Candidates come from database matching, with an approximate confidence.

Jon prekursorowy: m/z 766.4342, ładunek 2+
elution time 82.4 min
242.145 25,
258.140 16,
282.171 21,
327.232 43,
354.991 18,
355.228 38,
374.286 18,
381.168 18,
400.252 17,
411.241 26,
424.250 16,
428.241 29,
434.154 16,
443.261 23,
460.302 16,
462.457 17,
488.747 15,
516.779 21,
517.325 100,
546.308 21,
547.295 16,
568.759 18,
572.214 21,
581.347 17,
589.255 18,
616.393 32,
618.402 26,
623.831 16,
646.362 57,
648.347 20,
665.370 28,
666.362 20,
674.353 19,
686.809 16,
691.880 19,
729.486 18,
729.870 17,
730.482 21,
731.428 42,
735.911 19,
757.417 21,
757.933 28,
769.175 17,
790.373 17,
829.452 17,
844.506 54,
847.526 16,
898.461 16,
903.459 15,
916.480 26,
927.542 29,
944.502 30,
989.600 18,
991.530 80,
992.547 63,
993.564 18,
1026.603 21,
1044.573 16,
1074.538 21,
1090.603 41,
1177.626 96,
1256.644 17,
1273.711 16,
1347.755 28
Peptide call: AIGLSVM(+15.99)DLVGSILK
How sure: firm, 99%
Error: -10.0 ppm
Cleavages seen: 10 of 14
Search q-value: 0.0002
Neutral mass: 1530.854 Da
Cleavage: one end was not made by the enzyme
Order not shown by the fragments: A1-I2, S12-K15
Assigned peaks: 517.325 (y5), 1177.626 (y11), 991.530 (y9), 844.506 (y8), 327.232 (a4), 1090.603 (y10), 355.228 (b4), 616.393 (y6), 927.542 (y9-CH4SO), 665.370 (y13-H2O 2+), 1347.755 (y13), 757.933 (prec-NH3 2+), 916.480 (b9), 242.145 (b3), 757.417 (prec-H2O 2+), 1026.603 (y10-CH4SO), 729.486 (y7), 460.302 (y4), 898.461 (b9-H2O), 258.140 (internal GLS), 1273.711 (y12-NH3), 424.250 (b5-H2O)

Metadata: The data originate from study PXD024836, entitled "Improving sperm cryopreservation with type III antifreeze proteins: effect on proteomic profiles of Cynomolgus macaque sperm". Conditions of this sample: organism: Macaca fascicularis; material: sperm. The peptides come from proteins digested with trypsin. The instrument used was timsTOF Pro.